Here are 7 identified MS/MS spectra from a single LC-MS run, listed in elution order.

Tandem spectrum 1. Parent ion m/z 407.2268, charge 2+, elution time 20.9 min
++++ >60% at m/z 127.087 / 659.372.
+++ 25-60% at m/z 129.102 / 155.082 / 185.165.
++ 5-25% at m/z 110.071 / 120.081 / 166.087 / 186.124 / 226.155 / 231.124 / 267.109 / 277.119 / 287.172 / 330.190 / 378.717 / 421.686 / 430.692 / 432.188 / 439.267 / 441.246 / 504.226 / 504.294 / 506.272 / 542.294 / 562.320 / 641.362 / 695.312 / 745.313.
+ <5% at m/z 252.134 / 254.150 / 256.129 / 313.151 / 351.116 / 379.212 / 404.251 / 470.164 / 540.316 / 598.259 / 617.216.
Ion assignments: 404.25 = y4; 562.32 = y6 +GT; 659.37 = y7 +P; 330.19 = y7^2; 378.72 = y8^2 +P; 155.08 = b2 +GP; 252.13 = b3 +P; 641.36 = y7-H2O; 127.09 = a2; 186.12 = internal GK; 256.13 = internal PGT; 287.17 = internal TGK; 313.15 = internal PGTG; 441.25 = internal PGTGK; 542.29 = internal PGTGKT
Peptide call: GPPGTGKTV - confident, 98%

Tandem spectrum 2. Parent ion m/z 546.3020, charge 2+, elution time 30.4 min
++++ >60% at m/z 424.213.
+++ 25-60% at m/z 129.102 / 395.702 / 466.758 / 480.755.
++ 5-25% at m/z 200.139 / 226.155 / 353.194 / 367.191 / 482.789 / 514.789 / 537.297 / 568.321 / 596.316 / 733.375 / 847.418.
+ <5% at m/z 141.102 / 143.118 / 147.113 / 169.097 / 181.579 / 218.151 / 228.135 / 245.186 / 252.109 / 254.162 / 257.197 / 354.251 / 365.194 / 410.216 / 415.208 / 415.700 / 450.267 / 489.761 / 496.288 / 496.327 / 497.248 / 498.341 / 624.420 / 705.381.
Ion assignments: 245.19 = y2 +IL; 496.29 = y5 +HGG; 254.16 = b2 +RP; 497.25 = b4 +EN; 596.32 = b5 +V; 733.38 = b6 +H; 367.19 = b6^2; 395.70 = b7^2 +G; 847.42 = b8 +G; 424.21 = b8^2; 480.76 = b9^2 +I; 365.19 = b3-H2O; 415.21 = b8-H2O^2; 415.70 = b8-NH3^2; 568.32 = a5; 705.38 = a6; 537.30 = precursor-H2O^2; 228.14 = internal GGI; 252.11 = internal HGG
Peptide call: RPENVHGGIL - confident, 99%

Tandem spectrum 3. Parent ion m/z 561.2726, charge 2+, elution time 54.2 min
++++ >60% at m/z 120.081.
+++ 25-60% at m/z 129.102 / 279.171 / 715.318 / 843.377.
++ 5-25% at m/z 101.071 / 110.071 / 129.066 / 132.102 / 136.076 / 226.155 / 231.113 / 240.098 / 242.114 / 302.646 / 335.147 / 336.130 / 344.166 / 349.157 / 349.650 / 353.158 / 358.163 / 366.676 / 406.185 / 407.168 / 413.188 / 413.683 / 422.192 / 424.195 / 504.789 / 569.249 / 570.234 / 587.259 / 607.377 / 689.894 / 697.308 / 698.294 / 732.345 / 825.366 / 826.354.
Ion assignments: 132.10 = y1 +L; 279.17 = y2 +F; 353.16 = b3 +QSH; 424.20 = b4 +A; 587.26 = b5 +Y; 715.32 = b6 +Q; 358.16 = b6^2; 843.38 = b7 +Q; 422.19 = b7^2; 335.15 = b3-H2O; 336.13 = b3-NH3; 406.19 = b4-H2O; 407.17 = b4-NH3; 569.25 = b5-H2O; 570.23 = b5-NH3; 697.31 = b6-H2O; 698.29 = b6-NH3; 349.16 = b6-H2O^2; 349.65 = b6-NH3^2; 825.37 = b7-H2O; 826.35 = b7-NH3; 413.19 = b7-H2O^2; 101.07 = a1; 110.07 = immonium H; 120.08 = immonium F; 136.08 = immonium Y
Peptide call: QSHAYQQFL - confident, 99%

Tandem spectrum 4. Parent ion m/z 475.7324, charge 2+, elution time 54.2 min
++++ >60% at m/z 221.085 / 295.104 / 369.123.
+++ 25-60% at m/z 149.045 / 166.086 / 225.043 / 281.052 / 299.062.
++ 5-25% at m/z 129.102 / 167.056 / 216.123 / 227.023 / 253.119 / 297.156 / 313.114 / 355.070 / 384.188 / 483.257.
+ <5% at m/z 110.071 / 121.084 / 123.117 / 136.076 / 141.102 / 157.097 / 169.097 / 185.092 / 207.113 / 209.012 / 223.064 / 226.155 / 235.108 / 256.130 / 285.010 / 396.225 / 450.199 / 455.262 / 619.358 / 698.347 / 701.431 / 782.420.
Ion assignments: 166.09 = y1 +F; 253.12 = y2 +S; 185.09 = b2 +SP; 256.13 = b3 +A; 384.19 = b4 +Q; 483.26 = b5 +V; 698.35 = b8 +SGA; 235.11 = y2-H2O; 450.20 = y5-H2O; 157.10 = a2; 455.26 = a5
Peptide call: SPAQVSGASF - probable, 90%

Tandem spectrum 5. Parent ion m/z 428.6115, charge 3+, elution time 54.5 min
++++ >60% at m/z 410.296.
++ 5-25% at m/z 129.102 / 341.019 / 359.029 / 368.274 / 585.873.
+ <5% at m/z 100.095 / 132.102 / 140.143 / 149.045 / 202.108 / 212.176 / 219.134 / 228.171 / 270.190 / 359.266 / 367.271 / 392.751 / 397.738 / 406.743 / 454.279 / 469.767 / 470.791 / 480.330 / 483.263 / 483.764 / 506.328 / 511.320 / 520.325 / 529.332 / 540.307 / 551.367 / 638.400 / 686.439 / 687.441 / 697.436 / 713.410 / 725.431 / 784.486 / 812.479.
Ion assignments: 132.10 = y1 +L; 359.27 = y3 +KV; 585.87 = y10^2; 454.28 = b4
Peptide call: IPRSPFKVKVL - probable, 90%

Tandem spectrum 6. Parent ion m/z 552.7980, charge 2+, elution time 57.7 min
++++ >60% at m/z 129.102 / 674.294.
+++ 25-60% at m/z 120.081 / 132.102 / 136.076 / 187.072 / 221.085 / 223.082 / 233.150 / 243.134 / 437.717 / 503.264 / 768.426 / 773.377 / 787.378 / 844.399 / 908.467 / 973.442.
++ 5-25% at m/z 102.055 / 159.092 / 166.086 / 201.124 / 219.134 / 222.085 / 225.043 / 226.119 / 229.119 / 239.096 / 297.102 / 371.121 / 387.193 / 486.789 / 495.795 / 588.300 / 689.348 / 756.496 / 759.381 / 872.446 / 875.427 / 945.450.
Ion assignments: 132.10 = y1 +L; 233.15 = y2 +T; 908.47 = y7; 503.26 = y8^2 +P; 872.45 = b7; 136.08 = immonium Y
Peptide call: VPQRPYMTL - confident, 98%

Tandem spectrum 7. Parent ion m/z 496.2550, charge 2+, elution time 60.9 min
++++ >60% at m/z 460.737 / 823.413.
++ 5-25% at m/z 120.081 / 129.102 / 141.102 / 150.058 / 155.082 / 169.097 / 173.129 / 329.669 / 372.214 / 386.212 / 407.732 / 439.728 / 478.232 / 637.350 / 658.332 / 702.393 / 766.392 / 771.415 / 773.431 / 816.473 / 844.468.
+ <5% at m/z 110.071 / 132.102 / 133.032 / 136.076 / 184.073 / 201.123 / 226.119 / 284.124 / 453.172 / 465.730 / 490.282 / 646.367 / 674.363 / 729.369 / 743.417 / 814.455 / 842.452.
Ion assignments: 150.06 = y1 +M; 490.28 = y4 +RAI; 637.35 = y5 +F; 766.39 = y6 +E; 823.41 = y7 +G; 460.74 = y8^2 +P; 169.10 = b2 +AP; 226.12 = b3 +G; 658.33 = b6 +EFR; 329.67 = b6^2; 729.37 = b7 +A; 842.45 = b8 +I; 141.10 = a2; 814.46 = a8; 155.08 = internal PG; 284.12 = internal PGE; 120.08 = immonium F
Peptide call: APGEFRAIM - confident, 99%

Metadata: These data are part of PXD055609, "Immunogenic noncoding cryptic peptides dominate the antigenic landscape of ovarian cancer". Organism(s): Homo sapiens. Recorded for this sample: clinical group: metastatic ovarian cancer; extract: HLA class I immunopeptidome. No protease was used to prepare these peptides. Fragmentation was carried out by HCD, with Orbitrap Eclipse as the instrument.